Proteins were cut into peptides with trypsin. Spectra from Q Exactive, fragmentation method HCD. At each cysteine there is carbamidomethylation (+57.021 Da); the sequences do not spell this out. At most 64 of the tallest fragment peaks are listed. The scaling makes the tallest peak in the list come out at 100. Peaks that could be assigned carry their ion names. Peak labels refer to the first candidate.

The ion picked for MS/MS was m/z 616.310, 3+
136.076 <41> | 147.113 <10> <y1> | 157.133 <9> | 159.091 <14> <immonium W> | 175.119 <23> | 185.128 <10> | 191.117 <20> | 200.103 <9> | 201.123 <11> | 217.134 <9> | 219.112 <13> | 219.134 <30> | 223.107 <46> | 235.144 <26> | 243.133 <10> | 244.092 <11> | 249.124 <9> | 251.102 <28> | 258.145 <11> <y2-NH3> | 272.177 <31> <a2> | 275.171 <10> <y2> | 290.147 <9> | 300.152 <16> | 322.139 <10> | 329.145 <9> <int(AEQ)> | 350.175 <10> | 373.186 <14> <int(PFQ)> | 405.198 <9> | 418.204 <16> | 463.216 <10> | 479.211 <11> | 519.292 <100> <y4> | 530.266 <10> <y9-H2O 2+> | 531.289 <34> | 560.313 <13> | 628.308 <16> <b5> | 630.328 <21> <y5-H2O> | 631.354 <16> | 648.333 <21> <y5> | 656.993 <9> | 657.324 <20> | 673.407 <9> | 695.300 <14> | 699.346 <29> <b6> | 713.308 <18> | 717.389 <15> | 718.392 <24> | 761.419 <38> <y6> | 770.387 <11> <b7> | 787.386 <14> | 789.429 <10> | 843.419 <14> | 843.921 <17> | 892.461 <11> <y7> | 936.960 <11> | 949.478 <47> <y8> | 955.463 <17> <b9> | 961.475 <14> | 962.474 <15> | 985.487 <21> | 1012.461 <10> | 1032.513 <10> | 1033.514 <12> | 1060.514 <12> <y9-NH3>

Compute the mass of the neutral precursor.
Applying (m/z − 1.00728) × 3 yields 1845.908 Da.

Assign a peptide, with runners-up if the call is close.
1. WIAEQAAQGMLEPFQK: firm